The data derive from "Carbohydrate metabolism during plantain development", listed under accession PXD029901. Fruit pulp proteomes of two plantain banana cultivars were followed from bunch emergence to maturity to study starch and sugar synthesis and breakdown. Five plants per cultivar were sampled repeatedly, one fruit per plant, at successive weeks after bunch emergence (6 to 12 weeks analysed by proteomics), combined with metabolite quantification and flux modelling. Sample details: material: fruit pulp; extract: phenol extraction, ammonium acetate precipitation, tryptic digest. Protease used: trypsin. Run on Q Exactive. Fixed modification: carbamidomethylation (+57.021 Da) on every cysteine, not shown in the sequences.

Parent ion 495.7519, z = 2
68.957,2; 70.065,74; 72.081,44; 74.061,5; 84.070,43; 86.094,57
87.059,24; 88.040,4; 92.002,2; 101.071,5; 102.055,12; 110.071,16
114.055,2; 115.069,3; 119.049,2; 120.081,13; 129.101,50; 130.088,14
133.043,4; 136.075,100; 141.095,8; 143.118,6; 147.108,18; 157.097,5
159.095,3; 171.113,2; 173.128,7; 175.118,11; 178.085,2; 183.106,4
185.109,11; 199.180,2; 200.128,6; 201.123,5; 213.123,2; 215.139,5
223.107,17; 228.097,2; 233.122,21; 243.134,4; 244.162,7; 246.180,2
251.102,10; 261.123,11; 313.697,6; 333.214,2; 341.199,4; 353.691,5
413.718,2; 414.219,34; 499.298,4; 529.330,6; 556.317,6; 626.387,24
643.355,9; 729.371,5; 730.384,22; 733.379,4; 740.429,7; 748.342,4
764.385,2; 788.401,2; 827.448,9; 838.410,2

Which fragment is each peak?
immonium P (70.065) | immonium L/I (86.094) | immonium Y (136.075) | y1 (175.118) | b2 (261.123) | y8^2 (414.219) | y4 (499.298) | y5 (556.317) | y6 (643.355) | y7 (730.384)

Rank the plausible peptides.
YPSSGPNLR
Conf.: 99%